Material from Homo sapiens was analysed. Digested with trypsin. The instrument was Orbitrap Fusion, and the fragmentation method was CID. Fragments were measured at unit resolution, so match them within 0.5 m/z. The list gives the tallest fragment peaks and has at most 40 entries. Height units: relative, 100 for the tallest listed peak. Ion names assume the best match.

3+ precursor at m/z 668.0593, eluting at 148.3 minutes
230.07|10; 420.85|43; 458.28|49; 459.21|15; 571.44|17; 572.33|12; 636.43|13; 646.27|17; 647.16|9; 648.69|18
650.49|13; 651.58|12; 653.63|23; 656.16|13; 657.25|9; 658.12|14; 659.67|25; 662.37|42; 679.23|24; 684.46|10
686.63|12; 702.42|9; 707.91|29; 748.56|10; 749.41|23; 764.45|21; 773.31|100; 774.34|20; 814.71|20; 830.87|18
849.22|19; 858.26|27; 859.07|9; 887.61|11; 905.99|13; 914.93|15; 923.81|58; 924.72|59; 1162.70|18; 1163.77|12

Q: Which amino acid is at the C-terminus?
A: That is arginine (R).

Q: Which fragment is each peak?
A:
mz,ion
646.27,y6
1162.70,y11
659.67,y12++ +R
773.31,y14++ +LI
830.87,y15++ +D
458.28,b2 +(+229.16)-LD
571.44,b3 +L
684.46,b4 +I
420.85,b5++ +R
679.23,b10++
814.71,b13++ +GLT
858.26,b14++ +S
914.93,b15++ +L
849.22,b14-H2O++
662.37,precursor-H2O+++
459.21,b2 isotope
647.16,y6 isotope
1163.77,y11 isotope

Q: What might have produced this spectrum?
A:
#1 (+229.16)-LDLIRPGSFQGLTSLR (prob. 99%)

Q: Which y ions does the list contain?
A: y6, y11, y12, y14 and y15.

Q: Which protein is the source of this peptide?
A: Leucine-rich repeat-containing protein 4B (LRRC4B, Q9NT99), residues 241 to 256.

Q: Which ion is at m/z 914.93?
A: Peak at m/z 914.93, assigned b15++: the first 15 residues (LDLIRPGSFQGLTSL), charge 2+.